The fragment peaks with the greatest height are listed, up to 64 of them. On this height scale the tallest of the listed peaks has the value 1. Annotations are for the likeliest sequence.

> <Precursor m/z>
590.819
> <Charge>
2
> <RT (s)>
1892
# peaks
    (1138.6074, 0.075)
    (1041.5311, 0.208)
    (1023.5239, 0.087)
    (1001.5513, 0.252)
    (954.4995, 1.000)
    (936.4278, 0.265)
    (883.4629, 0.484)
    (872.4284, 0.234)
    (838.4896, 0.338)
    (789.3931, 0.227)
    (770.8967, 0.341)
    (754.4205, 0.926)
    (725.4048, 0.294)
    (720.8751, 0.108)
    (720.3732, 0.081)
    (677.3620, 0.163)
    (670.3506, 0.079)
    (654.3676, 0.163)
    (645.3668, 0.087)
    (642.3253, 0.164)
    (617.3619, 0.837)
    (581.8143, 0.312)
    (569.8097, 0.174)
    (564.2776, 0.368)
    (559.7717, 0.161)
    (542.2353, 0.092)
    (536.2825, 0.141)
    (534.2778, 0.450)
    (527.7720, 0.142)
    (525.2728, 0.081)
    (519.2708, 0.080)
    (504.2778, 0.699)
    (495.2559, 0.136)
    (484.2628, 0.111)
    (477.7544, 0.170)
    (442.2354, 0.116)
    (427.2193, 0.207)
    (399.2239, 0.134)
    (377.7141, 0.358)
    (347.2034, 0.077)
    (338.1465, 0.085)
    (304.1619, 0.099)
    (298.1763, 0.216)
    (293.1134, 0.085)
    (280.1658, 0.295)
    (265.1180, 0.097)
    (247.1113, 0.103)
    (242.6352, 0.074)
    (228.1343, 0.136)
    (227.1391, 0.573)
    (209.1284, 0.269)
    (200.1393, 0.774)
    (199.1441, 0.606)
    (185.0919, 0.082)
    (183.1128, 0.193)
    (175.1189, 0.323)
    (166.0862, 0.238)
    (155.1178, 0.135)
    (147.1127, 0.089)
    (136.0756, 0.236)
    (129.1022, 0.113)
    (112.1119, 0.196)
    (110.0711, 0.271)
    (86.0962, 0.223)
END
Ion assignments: 175.1189: y1 +R; 304.1619: y2 +E; 504.2778: y4 +SI; 617.3619: y5 +L; 754.4205: y6 +H; 377.7141: y6²⁺; 883.4629: y7 +E; 442.2354: y7²⁺; 954.4995: y8 +A; 477.7544: y8²⁺; 1041.5311: y9 +S; 227.1391: b2 +(+26.02)-IS; 298.1763: b3 +A; 427.2193: b4 +E; 564.2776: b5 +H; 677.3620: b6 +L; 1023.5239: y9-H2O; 209.1284: b2-H2O; 280.1658: b3-H2O; 112.1119: a1; 199.1441: a2; 399.2239: a4; 536.2825: a5; 581.8143: parent-H2O²⁺; 338.1465: AEH internal; 86.0962: imm L/I; 110.0711: imm H
Putative peptide: (+26.02)-ISAEHLSIER, fairly confident
Mods: an acetaldehyde adduct on the N-terminus
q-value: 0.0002
Residues the ladder does not order: S7-I8

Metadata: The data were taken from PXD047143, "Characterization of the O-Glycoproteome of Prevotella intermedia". This one is from Prevotella intermedia ATCC 25611 = DSM 20706. Recorded for this sample: strain: ATCC 25611. enzyme=trypsin. Data acquired on Orbitrap Fusion Lumos.